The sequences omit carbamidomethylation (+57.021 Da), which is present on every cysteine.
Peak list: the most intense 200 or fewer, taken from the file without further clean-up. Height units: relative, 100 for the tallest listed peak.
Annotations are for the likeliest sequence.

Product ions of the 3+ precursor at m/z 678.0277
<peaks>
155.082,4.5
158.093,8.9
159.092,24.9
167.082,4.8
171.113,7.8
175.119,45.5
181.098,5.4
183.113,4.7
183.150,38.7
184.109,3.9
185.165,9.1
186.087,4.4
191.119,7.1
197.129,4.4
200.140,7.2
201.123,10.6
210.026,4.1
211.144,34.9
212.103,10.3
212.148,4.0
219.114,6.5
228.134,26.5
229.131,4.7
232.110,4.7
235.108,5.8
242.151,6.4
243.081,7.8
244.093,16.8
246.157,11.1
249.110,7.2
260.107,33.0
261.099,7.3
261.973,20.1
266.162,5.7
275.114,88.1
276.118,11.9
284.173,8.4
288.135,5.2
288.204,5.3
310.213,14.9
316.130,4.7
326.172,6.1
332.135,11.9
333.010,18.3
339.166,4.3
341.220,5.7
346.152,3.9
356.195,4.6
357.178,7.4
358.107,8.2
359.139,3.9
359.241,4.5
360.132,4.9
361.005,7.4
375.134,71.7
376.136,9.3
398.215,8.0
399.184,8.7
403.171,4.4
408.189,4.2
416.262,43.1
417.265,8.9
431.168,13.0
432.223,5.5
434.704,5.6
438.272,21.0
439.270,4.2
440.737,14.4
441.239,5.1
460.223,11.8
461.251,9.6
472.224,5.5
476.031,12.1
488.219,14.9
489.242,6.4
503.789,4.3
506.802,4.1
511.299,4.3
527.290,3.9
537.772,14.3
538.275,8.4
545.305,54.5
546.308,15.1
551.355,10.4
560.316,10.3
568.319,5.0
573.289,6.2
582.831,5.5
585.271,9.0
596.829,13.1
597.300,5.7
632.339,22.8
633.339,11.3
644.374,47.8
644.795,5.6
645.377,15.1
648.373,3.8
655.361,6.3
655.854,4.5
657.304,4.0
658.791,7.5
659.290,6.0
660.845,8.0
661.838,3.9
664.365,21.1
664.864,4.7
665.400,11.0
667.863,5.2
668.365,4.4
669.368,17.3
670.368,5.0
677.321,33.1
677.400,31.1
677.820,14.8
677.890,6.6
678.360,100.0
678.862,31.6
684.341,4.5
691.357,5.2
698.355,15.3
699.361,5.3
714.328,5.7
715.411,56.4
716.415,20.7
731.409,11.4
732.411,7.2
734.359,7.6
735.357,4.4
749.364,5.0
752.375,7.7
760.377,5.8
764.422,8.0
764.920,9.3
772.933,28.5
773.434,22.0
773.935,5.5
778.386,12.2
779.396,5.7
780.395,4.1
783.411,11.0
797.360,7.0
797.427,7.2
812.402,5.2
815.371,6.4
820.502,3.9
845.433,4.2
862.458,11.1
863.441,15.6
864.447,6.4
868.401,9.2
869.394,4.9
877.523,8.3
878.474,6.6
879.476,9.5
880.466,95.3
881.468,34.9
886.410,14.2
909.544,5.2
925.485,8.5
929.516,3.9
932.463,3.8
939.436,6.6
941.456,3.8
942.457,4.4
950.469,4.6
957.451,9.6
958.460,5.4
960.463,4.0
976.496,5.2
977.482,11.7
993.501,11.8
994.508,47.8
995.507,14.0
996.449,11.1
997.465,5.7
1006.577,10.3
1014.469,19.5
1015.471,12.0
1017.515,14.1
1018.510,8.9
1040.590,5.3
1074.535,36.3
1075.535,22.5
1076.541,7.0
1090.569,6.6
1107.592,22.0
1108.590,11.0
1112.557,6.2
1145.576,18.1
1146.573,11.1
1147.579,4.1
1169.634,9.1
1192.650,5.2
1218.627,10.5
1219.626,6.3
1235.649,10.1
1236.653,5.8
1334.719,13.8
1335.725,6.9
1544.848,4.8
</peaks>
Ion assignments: 232.11 -> a2; 243.08 -> b2-NH3; 260.11 -> b2; 266.16 -> y2-H2O; 284.17 -> y2; 310.21 -> PIV internal; 326.17 -> DIP internal; 341.22 -> IVQ internal; 356.20 -> QLN internal; 357.18 -> QDI internal; 358.11 -> b3-NH3; 375.13 -> b3; 376.14 -> b3 isotope; 398.22 -> y3; 432.22 -> y8-NH3 2+; 438.27 -> PIVQ internal; 440.74 -> y8 2+; 441.24 -> y8 2+ isotope; 460.22 -> a4; 488.22 -> b4; 489.24 -> y9-NH3 2+; 511.30 -> y4; 551.36 -> PIVQL internal; 585.27 -> b5; 597.30 -> PNGTLN internal; 665.40 -> PIVQLN internal; 667.86 -> y12 2+; 668.37 -> y12 2+ isotope; 669.37 -> y6; 670.37 -> y6 isotope; 698.36 -> b6; 699.36 -> b6 isotope; 764.42 -> y14-NH3 2+; 764.92 -> y14-NH3 2+ isotope; 772.93 -> y14 2+; 773.43 -> y14 2+ isotope; 773.94 -> y14 2+ 2nd isotope; 783.41 -> y7; 797.43 -> b7; 862.46 -> y8-H2O; 863.44 -> y8-NH3; 864.45 -> y8-NH3 isotope; 878.47 -> y16-NH3 2+; 880.47 -> y8; 881.47 -> y8 isotope; 925.49 -> b8; 976.50 -> y9-H2O; 977.48 -> y9-NH3; 994.51 -> y9; 995.51 -> y9 isotope; 1090.57 -> y10-NH3; 1107.59 -> y10; 1108.59 -> y10 isotope; 1218.63 -> y11-NH3; 1219.63 -> y11-NH3 isotope; 1235.65 -> y11; 1236.65 -> y11 isotope; 1334.72 -> y12; 1335.73 -> y12 isotope; 1544.85 -> y14
Interpretation: MQDIPIVQLNPNGTLNHK - 0.99
Elemental formula: C88H146N26O27S; Calculated monoisotopic mass: 2031.0571 Da; Mass error: +2.0 ppm; Explained intensity: 32%; Protein: NAD(P)-binding domain-containing protein (CHLRE_06g274650v5, A0A2K3DNJ3); Location: 456-473; Stretches of unproven order: M1-Q2, G13-T14, H17-K18

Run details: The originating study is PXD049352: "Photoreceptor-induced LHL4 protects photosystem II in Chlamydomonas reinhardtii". This one is from Chlamydomonas reinhardtii. The protease here was trypsin. MS/MS acquired on Orbitrap Exploris 480.